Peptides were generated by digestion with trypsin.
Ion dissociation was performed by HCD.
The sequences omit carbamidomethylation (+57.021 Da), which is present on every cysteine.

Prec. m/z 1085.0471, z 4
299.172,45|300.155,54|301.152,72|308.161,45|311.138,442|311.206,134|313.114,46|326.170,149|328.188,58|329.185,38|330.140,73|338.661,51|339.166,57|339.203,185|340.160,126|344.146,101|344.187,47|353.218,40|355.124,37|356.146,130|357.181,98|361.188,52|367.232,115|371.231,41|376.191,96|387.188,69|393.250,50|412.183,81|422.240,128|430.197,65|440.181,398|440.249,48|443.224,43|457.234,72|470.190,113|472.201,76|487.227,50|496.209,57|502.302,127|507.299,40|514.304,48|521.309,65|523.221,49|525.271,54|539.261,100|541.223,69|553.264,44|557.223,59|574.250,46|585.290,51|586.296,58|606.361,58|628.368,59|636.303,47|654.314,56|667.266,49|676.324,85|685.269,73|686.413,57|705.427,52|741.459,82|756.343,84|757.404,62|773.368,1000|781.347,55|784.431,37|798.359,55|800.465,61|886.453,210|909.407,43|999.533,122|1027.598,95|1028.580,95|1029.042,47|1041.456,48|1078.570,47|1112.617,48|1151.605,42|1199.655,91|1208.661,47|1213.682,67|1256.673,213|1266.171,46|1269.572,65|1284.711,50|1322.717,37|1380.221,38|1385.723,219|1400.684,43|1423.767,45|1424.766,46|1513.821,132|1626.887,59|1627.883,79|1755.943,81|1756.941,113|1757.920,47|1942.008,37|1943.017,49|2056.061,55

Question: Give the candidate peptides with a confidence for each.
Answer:
1. FYEITPEENSQLQDLDIFVNSVEIKEGSLLLPHYNSR, 99%

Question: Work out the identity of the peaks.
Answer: 773.37 (y6), 311.14 (b2), 440.18 (b3), 1385.72 (y12), 1256.67 (y11), 886.45 (y7), 1513.82 (y13), 356.15 (internal-PEE), 999.53 (y8), 1756.94 (y15 M+1), 470.19 (internal-PEEN), 344.15 (internal-DLD), 539.26 (y4), 376.19 (y3), 1199.66 (y10), 676.32 (y5), 756.34 (y6-NH3), 1755.94 (y15), 412.18 (a3), 1627.88 (y14 M+1), 472.20 (internal-QDLD), 330.14 (internal-NSQ), 301.15 (internal-VNS), 387.19 (y6++), 757.40 (y13++), 557.22 (internal-PEENS), 1626.89 (y14), 654.31 (b5), 2056.06 (y18), 525.27 (a4), 361.19 (internal-FVN), 338.66 (y5++), 1943.02 (y17 M+1), 1112.62 (y9), 636.30 (b5-H2O), 553.26 (b4), 443.22 (internal-NSQL), 1151.61 (y20++), 371.23 (internal-EIK), 353.22 (internal-EIK-H2O), 1942.01 (y17)

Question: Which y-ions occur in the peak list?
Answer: y3, y4, y5, y6, y7, y8, y9, y10, y11, y12, y13, y14, y15, y17, y18 and y20.